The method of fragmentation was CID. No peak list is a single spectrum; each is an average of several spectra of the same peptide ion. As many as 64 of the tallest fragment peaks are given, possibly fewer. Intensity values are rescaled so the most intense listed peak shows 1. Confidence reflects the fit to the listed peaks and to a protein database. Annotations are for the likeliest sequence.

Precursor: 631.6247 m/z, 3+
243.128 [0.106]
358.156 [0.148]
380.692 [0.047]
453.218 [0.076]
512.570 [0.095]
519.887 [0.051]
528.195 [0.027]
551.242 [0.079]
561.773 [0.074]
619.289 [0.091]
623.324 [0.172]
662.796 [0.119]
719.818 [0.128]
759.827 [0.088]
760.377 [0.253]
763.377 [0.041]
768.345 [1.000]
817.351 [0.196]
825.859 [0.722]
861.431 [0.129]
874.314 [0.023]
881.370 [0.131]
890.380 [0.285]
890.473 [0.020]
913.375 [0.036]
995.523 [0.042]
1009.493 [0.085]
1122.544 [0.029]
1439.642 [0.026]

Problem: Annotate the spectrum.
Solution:
| m/z | ion |
|---|---|
| 243.128 | b2 |
| 358.156 | b3 |
| 380.692 | y6^2 |
| 453.218 | y3 |
| 512.570 | y13^3 |
| 528.195 | internal PNSDN |
| 551.242 | b5-H2O |
| 561.773 | y9^2 |
| 619.289 | y10^2 |
| 623.324 | y5 |
| 662.796 | y11^2 |
| 719.818 | y12^2 |
| 759.827 | y13-NH3^2 |
| 760.377 | y6 |
| 768.345 | y13^2 |
| 817.351 | y14-NH3^2 |
| 825.859 | y14^2 |
| 861.431 | y7 |
| 881.370 | y15-H2O^2 |
| 890.380 | y15^2 |
| 1122.544 | y9 |

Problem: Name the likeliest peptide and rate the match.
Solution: IEDPNSDNFTHAVFMR (99%)